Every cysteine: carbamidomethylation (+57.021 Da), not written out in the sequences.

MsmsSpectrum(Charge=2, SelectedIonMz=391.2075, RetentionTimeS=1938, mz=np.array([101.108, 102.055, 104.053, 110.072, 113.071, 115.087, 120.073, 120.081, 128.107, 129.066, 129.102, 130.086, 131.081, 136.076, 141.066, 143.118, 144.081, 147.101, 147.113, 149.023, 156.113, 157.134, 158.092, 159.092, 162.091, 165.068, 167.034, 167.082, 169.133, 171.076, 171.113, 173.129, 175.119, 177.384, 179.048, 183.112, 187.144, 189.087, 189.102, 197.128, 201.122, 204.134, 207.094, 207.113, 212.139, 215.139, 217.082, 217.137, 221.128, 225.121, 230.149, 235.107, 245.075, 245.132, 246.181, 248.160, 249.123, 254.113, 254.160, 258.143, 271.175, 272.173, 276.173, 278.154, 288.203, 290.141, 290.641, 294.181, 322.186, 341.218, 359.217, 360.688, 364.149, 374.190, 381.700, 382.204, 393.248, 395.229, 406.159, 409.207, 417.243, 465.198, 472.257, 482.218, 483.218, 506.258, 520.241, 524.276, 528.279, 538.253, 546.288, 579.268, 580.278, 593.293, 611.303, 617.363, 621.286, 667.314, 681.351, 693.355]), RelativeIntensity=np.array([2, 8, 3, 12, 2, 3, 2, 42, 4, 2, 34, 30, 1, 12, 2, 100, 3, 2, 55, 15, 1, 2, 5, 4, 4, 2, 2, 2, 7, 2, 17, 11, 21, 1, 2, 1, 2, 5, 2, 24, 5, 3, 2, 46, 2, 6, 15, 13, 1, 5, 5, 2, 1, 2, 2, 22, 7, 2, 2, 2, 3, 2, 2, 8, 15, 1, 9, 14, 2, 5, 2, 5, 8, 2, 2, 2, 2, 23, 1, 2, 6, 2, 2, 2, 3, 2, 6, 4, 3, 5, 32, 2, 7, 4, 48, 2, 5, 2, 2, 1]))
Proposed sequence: GLSEFTK
Estimated confidence: 0.95
Chemical formula: C35H56N8O12
Calculated monoisotopic mass: 780.4018 Da
Mass error: -1.7 ppm
Share of listed intensity explained: 54%
Backbone bonds with an ion: 5 of 6
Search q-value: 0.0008
Observed mass: 780.400 Da
Residues the ladder does not order: G1-L2
Labelled peaks: y1 at 147.113 | y2 at 248.160 | y3 at 395.229 | y4 at 524.276 | y5 at 611.303 | b2 at 171.113 | b3 at 258.143 | y1-H2O at 129.102 | y1-NH3 at 130.086 | y4-H2O at 506.258 | y5-H2O at 593.293 | a2 at 143.118 | a3 at 230.149 | p-H2O^2+ at 382.204 | int(LS-CO) at 173.129 | int(LS-H2O) at 183.112 | int(SE-CO) at 189.087 | int(LS) at 201.122 | int(SE) at 217.082 | int(FT-CO) at 221.128 | int(FT) at 249.123 | int(SEF) at 364.149 | int(SEFT) at 465.198 | immonium K at 101.108 | immonium E at 102.055 | immonium F at 120.081

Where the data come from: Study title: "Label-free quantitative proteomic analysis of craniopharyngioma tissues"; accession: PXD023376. Sample species: Homo sapiens. The sample: material: tumor tissue; clinical group: papillary craniopharyngioma. For digestion, trypsin was used. Mass spectrometer Q Exactive Plus, fragmentation HCD.